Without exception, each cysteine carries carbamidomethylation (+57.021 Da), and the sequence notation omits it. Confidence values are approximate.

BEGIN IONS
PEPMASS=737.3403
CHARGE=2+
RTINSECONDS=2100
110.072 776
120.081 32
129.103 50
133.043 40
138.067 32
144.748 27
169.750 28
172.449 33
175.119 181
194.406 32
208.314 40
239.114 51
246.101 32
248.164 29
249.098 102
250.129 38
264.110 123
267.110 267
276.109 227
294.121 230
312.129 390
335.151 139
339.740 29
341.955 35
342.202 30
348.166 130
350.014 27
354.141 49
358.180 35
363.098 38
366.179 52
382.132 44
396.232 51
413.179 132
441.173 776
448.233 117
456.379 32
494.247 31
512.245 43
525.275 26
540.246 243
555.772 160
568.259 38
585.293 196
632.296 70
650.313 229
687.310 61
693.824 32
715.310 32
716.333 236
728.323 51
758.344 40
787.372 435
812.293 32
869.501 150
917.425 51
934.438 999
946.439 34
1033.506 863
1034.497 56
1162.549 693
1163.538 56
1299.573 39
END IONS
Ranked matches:
  SSHEVFAMHLCR (0.99)
PTMs: only the fixed ones | Formula: C62H96N20O18S2 | Error: +0.5 ppm | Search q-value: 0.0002 | Protein: N-acyl-aromatic-L-amino acid amidohydrolase (carboxylate-forming) (ACY3, Q96HD9) | Location: 130-141 | Neutral mass: 1472.666 Da | Order taken from the database: none
Assigned peaks: {"y1+": 175.119, "y2+": 335.151, "y3+": 448.233, "y4+": 585.293, "y5+": 716.333, "y6+": 787.372, "y7+": 934.438, "y8+": 1033.506, "y9+": 1162.549, "y10++": 650.313, "y11++": 693.824, "b3+": 312.129, "b4+": 441.173, "b5+": 540.246, "b6+": 687.310, "b7+": 758.344, "b11+": 1299.573, "b3-H2O+": 294.121, "a4+": 413.179, "a5+": 512.245, "internal HE-CO": 239.114, "internal HE-H2O": 249.098, "internal HE": 267.110, "internal HEV-H2O": 348.166, "internal SHE": 354.141, "internal HEV": 366.179, "imm. H": 110.072, "imm. F": 120.081, "imm. C(cam)": 133.043}

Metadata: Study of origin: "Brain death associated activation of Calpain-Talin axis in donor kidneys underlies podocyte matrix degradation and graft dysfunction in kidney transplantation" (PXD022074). The material is from Homo sapiens. Sample details: run type: fraction series; material: kidney cortex biopsy, pooled; fraction: gel slice 16. Protease used: trypsin. Note that the instrument was Q Exactive HF.